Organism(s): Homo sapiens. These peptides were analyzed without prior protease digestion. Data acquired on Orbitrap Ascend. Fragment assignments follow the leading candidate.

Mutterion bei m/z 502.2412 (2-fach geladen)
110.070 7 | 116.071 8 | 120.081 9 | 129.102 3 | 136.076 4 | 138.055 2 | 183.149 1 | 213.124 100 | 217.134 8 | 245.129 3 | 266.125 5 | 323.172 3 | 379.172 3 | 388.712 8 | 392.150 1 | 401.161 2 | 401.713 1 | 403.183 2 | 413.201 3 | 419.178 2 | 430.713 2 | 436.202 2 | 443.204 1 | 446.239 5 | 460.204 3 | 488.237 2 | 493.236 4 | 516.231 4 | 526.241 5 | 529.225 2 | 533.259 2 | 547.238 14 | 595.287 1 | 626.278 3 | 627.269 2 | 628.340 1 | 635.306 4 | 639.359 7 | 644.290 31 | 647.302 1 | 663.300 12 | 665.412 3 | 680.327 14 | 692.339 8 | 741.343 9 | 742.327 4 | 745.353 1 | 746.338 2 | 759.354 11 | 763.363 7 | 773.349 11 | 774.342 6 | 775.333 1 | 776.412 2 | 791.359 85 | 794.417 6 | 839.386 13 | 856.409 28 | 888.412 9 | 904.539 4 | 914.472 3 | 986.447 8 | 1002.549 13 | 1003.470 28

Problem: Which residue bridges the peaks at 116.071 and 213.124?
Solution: The peaks are 97.053 apart, matching proline (P) with residue mass 97.053.

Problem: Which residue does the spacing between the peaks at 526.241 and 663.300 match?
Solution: It works out to 137.059, which fits histidine (H) (residue mass 137.059).

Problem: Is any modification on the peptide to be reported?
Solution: Nope.

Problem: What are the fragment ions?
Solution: 116.071: y1 +P | 213.124: y2 +P | 759.354: y7 | 856.409: y8 +P | 245.129: b2 +FP | 526.241: b5 +SGH | 663.300: b6 +H | 791.359: b7 +Q | 888.412: b8 +P | 323.172: y3-H2O | 741.343: y7-H2O | 742.327: y7-NH3 | 839.386: y8-NH3 | 773.349: b7-H2O | 217.134: a2 | 635.306: a6 | 763.363: a7 | 493.236: prec-H2O^2+ | 1003.470: prec | 266.125: internal-HQ | 379.172: internal-PSGH | 403.183: internal-HHQ | 419.178: internal-SGHH | 460.204: internal-GHHQ | 516.231: internal-PSGHH | 644.290: internal-PSGHHQ | 110.070: imm(H) | 120.081: imm(F)

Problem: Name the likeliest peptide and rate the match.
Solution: FPSGHHQPP (high)